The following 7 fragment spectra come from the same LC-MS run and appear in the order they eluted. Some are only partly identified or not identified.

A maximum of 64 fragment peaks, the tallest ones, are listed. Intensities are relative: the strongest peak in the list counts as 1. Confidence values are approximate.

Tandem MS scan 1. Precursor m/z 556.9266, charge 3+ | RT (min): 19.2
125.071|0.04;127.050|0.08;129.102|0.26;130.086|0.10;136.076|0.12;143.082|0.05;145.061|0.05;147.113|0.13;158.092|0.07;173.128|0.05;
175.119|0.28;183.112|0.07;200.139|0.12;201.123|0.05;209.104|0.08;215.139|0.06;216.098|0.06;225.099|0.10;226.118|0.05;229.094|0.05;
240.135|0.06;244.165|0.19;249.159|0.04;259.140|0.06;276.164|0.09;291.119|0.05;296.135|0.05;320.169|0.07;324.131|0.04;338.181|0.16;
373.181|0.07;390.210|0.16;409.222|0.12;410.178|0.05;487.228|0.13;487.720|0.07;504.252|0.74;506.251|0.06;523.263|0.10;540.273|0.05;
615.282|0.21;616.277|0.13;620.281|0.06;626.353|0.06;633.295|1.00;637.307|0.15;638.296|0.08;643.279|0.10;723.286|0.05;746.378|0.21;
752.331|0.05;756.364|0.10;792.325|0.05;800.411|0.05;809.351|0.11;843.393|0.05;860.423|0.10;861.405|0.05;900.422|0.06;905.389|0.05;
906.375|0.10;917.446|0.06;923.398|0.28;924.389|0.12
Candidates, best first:
* ISHANNN(deam)GNIENNTR (90%)
* ISHANN(deam)NGNIENNTR (5%)
PTMs: deamidation on N7 | Chemical formula: C65H105N25O27 | Share of listed intensity explained: 70% | Bonds covered: 13 of 14 | Source protein: SNF1 protein kinase subunit beta-1 (SIP1, P32578) | Order not shown by the fragments: I1-S2
Assignments under the best match: [(158.092, "y1-NH3"), (173.128, "a2"), (175.119, "y1"), (183.112, "b2-H2O"), (201.123, "b2"), (209.104, "int. HA"), (216.098, "int. NT"), (225.099, "int. SH"), (229.094, "int. NN"), (259.140, "y2-NH3"), (276.164, "y2"), (296.135, "int. SHA"), (320.169, "b3-H2O"), (338.181, "b3"), (373.181, "y3-NH3"), (390.210, "y3"), (409.222, "b4"), (410.178, "int. SHAN"), (487.228, "y4-NH3"), (504.252, "y4"), (523.263, "b5"), (615.282, "y5-H2O"), (616.277, "y5-NH3"), (620.281, "b6-NH3"), (633.295, "y5"), (637.307, "b6"), (746.378, "y6"), (752.331, "b7"), (792.325, "b8-NH3"), (809.351, "b8"), (843.393, "y7-NH3"), (860.423, "y7"), (900.422, "y8-NH3"), (905.389, "b9-H2O"), (906.375, "b9-NH3"), (917.446, "y8"), (923.398, "b9")]

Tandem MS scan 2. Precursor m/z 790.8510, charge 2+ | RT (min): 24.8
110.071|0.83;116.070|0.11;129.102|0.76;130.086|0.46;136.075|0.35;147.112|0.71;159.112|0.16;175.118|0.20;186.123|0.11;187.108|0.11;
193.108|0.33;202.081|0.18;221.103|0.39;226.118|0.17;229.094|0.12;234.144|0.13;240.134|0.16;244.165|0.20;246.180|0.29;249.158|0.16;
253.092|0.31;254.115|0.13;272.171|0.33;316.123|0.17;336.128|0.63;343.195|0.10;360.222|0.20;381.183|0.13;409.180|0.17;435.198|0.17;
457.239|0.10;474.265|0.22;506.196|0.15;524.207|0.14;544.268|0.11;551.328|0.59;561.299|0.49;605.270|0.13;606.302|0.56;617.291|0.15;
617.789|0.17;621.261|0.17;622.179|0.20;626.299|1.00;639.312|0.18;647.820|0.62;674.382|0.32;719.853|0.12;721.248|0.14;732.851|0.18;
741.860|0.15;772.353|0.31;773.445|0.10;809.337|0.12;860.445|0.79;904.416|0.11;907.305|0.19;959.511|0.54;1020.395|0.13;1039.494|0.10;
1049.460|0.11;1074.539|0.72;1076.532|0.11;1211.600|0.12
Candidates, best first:
* STT(ph)HDVGEISNNVK (70%)
* ST(ph)THDVGEISNNVK (15%)
* S(ph)TTHDVGEISNNVK (10%)
Source protein: Myosin tail region-interacting protein MTI1 (BBC1, P47068)
Assignments under the best match: [(110.071, "imm. H"), (129.102, "y1-H2O"), (130.086, "y1-NH3"), (147.112, "y1"), (202.081, "int. SN"), (229.094, "int. NN"), (246.180, "y2"), (253.092, "int. HD"), (316.123, "int. SNN"), (343.195, "y3-NH3"), (360.222, "y3"), (409.180, "b4-H3PO4"), (457.239, "y4-NH3"), (474.265, "y4"), (524.207, "b5-H3PO4"), (544.268, "y5-NH3"), (561.299, "y5"), (606.302, "y11^2"), (622.179, "b5"), (647.820, "y12-H3PO4^2"), (674.382, "y6"), (721.248, "b6"), (741.860, "precursor-H3PO4^2"), (809.337, "b8-H3PO4"), (860.445, "y8"), (959.511, "y9"), (1020.395, "b9"), (1074.539, "y10"), (1211.600, "y11")]

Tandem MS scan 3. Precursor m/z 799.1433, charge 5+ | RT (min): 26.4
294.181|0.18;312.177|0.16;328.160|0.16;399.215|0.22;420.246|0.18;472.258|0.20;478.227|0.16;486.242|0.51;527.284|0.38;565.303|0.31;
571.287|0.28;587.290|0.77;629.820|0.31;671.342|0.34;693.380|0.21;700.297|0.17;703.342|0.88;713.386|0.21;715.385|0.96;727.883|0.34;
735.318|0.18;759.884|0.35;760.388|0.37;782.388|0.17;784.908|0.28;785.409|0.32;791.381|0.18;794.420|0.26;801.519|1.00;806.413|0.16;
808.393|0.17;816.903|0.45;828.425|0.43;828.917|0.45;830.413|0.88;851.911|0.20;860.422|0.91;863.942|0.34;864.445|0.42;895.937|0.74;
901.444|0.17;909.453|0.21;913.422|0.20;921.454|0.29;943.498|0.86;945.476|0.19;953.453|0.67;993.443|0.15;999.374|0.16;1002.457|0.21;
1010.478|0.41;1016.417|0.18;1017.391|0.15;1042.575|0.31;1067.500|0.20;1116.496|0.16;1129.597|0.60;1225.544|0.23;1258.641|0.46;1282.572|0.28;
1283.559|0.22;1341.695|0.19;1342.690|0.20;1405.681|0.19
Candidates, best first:
* NVNNNKNDSNDDNN(deam)GNNNNDASNLM(ox)ESVLDKTSSHR (45%)
* NVNNNKNDSNDDN(deam)NGNNNNDASNLM(ox)ESVLDKTSSHR (10%)
* NVNNNKNDSN(deam)DDNNGNNNNDASNLM(ox)ESVLDKTSSHR (10%)
* NVNNNKNDSNDDNNGN(deam)NNNDASNLM(ox)ESVLDKTSSHR (5%)
Assignments under the best match: [(312.177, "y2"), (328.160, "b3"), (399.215, "y3"), (472.258, "y8^2"), (486.242, "y4"), (565.303, "y10^2"), (587.290, "y5"), (629.820, "y11^2"), (671.342, "y12-CH4SO^2"), (703.342, "y12^2"), (715.385, "y6"), (727.883, "y13-CH4SO^2"), (759.884, "y13^2"), (760.388, "y13^2+i"), (784.908, "y14-CH4SO^2"), (785.409, "y14-CH4SO^2+i"), (808.393, "y14-NH3^2"), (816.903, "y14^2"), (828.425, "y15-CH4SO^2"), (830.413, "y7"), (851.911, "y15-NH3^2"), (860.422, "y15^2"), (863.942, "y16-CH4SO^2"), (864.445, "y16-CH4SO^2+i"), (895.937, "y16^2"), (913.422, "b8"), (921.454, "y17-CH4SO^2"), (943.498, "y8"), (953.453, "y17^2"), (1010.478, "y18^2"), (1042.575, "y9"), (1067.500, "y19^2"), (1129.597, "y10"), (1258.641, "y11"), (1405.681, "y12")]

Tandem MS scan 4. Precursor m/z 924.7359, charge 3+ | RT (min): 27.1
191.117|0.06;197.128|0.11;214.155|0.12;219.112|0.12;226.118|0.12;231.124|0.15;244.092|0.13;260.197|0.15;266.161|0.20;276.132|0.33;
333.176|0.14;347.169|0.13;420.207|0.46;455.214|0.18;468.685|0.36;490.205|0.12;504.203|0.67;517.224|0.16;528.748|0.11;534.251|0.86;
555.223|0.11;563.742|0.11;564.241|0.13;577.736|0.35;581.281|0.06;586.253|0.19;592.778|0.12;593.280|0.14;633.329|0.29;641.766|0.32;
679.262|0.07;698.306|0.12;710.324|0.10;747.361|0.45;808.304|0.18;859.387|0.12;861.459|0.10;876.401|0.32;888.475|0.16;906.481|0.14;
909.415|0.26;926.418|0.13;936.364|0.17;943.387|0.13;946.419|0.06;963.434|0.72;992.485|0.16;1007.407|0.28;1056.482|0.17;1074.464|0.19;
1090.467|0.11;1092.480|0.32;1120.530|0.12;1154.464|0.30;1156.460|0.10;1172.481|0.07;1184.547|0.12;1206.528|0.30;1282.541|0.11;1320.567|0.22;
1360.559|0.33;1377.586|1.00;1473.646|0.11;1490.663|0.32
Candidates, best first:
* KHS(ph)M(ox)VEQAFQIGNNESENVNSGEK (70%)
Assignments: [(191.117, "int. AF-CO"), (219.112, "int. AF"), (244.092, "int. NE"), (266.161, "b2"), (276.132, "int. FQ"), (333.176, "y3"), (347.169, "int. QAF"), (420.207, "y4"), (455.214, "b8-H3PO4^2"), (468.685, "b7^2"), (504.203, "b8^2"), (517.224, "y5-NH3"), (528.748, "b9-H3PO4^2"), (534.251, "y5"), (577.736, "b9^2"), (581.281, "b5-H3PO4"), (592.778, "b10-H3PO4^2"), (593.280, "b10-H3PO4^2+i"), (641.766, "b10^2"), (679.262, "b5"), (698.306, "b11^2"), (710.324, "b6-H3PO4"), (747.361, "y7"), (808.304, "b6"), (876.401, "y8"), (909.415, "b8-H3PO4"), (936.364, "b7"), (946.419, "y9-NH3"), (963.434, "y9"), (1007.407, "b8"), (1056.482, "b9-H3PO4"), (1074.464, "y10-H2O"), (1090.467, "b9-CH4SO"), (1092.480, "y10"), (1154.464, "b9"), (1184.547, "b10-H3PO4"), (1206.528, "y11"), (1320.567, "y12"), (1360.559, "y13-NH3"), (1377.586, "y13"), (1473.646, "y14-NH3"), (1490.663, "y14")]

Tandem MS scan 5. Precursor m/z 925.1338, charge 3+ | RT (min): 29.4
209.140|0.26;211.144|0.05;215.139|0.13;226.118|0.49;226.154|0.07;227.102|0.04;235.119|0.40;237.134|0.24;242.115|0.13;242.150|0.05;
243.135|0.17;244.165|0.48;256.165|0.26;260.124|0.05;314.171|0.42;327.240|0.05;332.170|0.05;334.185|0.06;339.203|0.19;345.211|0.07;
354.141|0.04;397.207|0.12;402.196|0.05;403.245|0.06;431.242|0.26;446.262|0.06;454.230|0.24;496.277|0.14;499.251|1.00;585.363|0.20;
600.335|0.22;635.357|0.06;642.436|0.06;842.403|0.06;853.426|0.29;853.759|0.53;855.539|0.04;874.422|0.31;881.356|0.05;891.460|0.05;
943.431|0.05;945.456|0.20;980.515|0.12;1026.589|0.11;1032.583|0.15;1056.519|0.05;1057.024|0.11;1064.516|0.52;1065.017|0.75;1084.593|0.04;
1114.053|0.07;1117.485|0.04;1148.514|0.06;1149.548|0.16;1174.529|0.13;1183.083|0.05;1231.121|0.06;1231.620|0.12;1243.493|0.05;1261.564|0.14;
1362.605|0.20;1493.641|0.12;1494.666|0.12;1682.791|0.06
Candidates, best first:
* TLPPHVPSLTNRPVDSFHESDTTPK as its M+1 isotope (85%)
PTMs: none | Chemical formula: C122H190N34O40 | Share of listed intensity explained: 31% | Bonds covered: 9 of 24 | Source protein: Myosin tail region-interacting protein MTI1 (BBC1, P47068) | Order not shown by the fragments: T1-L2, P4-H5, P7-P13, V14-D15, S16-D21, P24-K25
Assignments: [(215.139, "b2"), (226.154, "y2-H2O"), (244.165, "y2"), (345.211, "y3"), (446.262, "y4"), (853.426, "y23^3"), (853.759, "y23^3+i"), (1064.516, "y19^2"), (1065.017, "y19^2+i"), (1114.053, "y20^2"), (1148.514, "y10"), (1231.121, "y22^2"), (1231.620, "y22^2+i"), (1362.605, "y12")]

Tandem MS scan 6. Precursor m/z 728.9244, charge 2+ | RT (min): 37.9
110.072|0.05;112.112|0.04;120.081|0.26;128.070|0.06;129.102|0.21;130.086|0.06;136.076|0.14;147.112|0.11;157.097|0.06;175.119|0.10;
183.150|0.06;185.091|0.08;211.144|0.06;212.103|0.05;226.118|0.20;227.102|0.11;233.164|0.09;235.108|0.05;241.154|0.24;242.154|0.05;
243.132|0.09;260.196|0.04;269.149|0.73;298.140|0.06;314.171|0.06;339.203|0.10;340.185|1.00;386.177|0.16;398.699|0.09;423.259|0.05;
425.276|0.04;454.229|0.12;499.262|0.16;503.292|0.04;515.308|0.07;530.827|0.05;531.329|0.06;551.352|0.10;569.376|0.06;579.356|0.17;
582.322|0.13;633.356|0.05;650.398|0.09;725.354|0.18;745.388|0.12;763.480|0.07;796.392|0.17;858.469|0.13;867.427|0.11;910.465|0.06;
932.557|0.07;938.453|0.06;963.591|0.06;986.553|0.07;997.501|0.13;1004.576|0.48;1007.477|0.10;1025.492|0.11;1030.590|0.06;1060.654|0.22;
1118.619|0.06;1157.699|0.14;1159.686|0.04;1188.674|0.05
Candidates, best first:
* (+26)-IEAIPQIDKYLK (85%)
PTMs: an acetaldehyde adduct on the N-terminus | Share of listed intensity explained: 46% | Bonds covered: 7 of 11 | Source protein: Glutathione S-transferase class-mu 26 kDa isozyme (P08515) | Order not shown by the fragments: I1-E2, P5-D8
Assignments: [(112.112, "a1"), (129.102, "y1-H2O"), (130.086, "y1-NH3"), (136.076, "imm. Y"), (147.112, "y1"), (241.154, "a2"), (260.196, "y2"), (269.149, "b2"), (314.171, "int. EAI"), (339.203, "int. IPQ"), (340.185, "b3"), (423.259, "y3"), (454.229, "int. PQID"), (551.352, "y4"), (582.322, "int. PQIDK"), (745.388, "int. PQIDKY"), (1004.576, "y8")]

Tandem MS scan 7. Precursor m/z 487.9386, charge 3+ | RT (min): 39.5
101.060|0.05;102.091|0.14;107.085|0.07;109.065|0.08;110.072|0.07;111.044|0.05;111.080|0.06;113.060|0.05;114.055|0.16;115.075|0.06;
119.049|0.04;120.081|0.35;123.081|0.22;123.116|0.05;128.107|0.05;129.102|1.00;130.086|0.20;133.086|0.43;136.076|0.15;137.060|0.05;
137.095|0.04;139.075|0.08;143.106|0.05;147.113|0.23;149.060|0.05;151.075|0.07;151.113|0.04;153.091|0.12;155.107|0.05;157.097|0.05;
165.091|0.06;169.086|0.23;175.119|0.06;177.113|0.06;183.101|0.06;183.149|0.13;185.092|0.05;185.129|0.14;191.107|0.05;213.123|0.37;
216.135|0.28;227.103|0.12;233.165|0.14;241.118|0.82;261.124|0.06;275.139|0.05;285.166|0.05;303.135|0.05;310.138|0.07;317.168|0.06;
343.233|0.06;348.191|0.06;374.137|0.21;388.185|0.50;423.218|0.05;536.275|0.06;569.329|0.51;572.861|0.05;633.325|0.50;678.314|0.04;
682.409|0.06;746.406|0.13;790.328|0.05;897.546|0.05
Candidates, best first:
* (+26)-VDFLSKLPEM(ox)LK (90%)
PTMs: an acetaldehyde adduct on the N-terminus and oxidation on M10 | Share of listed intensity explained: 55% | Bonds covered: 6 of 11 | Source protein: Glutathione S-transferase class-mu 26 kDa isozyme (P08515) | Order not shown by the fragments: V1-D2, L4-K6, E9-L11
Assignments: [(120.081, "imm. F"), (129.102, "y1-H2O"), (130.086, "y1-NH3"), (147.113, "y1"), (213.123, "a2"), (241.118, "b2"), (285.166, "y5-CH4SO^2"), (317.168, "y5^2"), (343.233, "y3-CH4SO"), (348.191, "int. FLS"), (374.137, "int. PEM(ox)"), (388.185, "b3"), (536.275, "y4"), (569.329, "y5-CH4SO"), (633.325, "y5"), (682.409, "y6-CH4SO"), (746.406, "y6")]

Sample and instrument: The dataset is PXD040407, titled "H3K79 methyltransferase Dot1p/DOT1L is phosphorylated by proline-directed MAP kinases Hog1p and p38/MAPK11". Derived from Saccharomyces cerevisiae. The study maps sites on the H3K79 methyltransferase Dot1p that are phosphorylated by the MAP kinase Hog1p, using in vitro kinase assays with dead-kinase controls (Hog1p-K52R, Hog1p-D144A) to rule out co-purified kinases. This entry holds one run: Dot1p purified from a yeast hog1 slt2 double-knockout strain. Peptides analysed by nano-LC-MS/MS with HCD on an Orbitrap (Q Exactive). Recorded for this sample: material: purified Dot1p protein (gel band). Digested with trypsin. The instrument was Q Exactive HF.